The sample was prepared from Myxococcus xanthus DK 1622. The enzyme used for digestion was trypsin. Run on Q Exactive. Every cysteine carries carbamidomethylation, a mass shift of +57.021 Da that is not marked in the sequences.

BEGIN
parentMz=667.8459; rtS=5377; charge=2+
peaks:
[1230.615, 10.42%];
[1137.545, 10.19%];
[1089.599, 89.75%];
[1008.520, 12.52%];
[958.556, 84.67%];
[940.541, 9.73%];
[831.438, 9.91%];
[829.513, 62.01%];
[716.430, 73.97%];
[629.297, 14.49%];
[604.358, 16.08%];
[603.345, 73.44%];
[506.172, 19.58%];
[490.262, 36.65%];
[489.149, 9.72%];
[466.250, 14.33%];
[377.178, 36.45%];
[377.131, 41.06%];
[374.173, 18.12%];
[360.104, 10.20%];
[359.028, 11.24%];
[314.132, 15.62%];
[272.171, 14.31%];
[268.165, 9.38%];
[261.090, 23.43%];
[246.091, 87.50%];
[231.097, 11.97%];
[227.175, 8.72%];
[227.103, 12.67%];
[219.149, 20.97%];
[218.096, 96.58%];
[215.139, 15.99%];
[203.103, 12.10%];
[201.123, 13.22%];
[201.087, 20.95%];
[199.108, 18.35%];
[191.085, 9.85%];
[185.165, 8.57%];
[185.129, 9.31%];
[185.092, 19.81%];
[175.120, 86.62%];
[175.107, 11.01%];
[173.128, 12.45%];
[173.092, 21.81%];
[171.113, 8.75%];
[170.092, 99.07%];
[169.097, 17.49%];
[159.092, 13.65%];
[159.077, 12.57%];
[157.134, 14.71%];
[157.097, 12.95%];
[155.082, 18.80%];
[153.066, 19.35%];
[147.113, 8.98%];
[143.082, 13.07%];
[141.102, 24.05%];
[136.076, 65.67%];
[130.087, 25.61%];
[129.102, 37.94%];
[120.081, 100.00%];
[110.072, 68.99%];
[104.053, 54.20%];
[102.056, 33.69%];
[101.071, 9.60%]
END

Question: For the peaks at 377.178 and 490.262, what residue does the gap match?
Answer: gap=113.084; residue=leucine or isoleucine (L/I); residue mass=113.084

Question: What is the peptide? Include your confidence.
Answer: NMMELILISDR (very high)

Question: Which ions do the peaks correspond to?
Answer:
m/z 218.096: a2
m/z 1089.599: y9
m/z 246.091: b2
m/z 175.120: y1
m/z 958.556: y8
m/z 716.430: y6
m/z 603.345: y5
m/z 829.513: y7
m/z 104.053: imm(M)
m/z 377.131: b3
m/z 490.262: y4
m/z 377.178: y3
m/z 102.056: imm(E)
m/z 261.090: internal ME
m/z 506.172: b4
m/z 374.173: internal MEL
m/z 201.123: internal IS
m/z 173.128: internal IS-CO
m/z 360.104: b3-NH3
m/z 940.541: y8-H2O
m/z 489.149: b4-NH3
m/z 227.175: internal LI